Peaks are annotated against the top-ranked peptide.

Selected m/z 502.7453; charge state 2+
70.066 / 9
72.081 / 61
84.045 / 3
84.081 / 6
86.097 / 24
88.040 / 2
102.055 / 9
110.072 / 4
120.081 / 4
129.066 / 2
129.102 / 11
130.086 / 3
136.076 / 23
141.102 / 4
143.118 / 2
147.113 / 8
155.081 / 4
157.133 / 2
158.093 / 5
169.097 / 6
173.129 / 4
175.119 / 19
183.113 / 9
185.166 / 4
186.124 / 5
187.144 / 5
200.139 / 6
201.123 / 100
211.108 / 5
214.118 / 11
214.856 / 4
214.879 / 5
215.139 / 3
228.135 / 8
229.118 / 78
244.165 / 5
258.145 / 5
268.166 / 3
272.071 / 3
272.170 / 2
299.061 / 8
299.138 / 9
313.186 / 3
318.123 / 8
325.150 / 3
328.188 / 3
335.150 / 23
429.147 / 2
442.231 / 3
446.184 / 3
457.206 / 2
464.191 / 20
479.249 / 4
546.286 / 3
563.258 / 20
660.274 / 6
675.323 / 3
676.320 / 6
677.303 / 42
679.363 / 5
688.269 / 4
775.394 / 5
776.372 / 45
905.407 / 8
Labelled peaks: y(1) +R (175.119); y(2) +C[+57.0215] (335.150); y(3) +E (464.191); y(4) +V (563.258); y(5) +N (677.303); y(6) +V (776.372); y(7) +E (905.407); b(2) +VE (229.118); b(3) +V (328.188); b(4) +N (442.231); y(1)-NH3 (158.093); y(2)-NH3 (318.123); y(3)-H2O (446.184); y(5)-NH3 (660.274); b(2)-H2O (211.108); a(2) (201.123); VN-CO internal (186.124); VN internal (214.118); VNV internal (313.186); imm(V) (72.081); imm(E-H2O) (84.045); imm(E) (102.055)
Top candidate: VEVNVEC[+57.0215]R (confidence 99%)
Elemental formula: C40H69N13O15S; Monoisotopic mass: 1003.4757 Da; Precursor mass error: +0.4 ppm; Matched intensity: 67%; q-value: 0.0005; Peptide ends: one end was not made by the enzyme; Order not fixed by the main ion series: none

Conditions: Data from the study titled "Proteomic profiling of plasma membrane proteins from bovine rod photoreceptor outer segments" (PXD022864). Organisms in this study: Bos taurus and Mus musculus. Protease used: trypsin. The peptide ions were fragmented by HCD; the mass spectrometer was Q Exactive HF.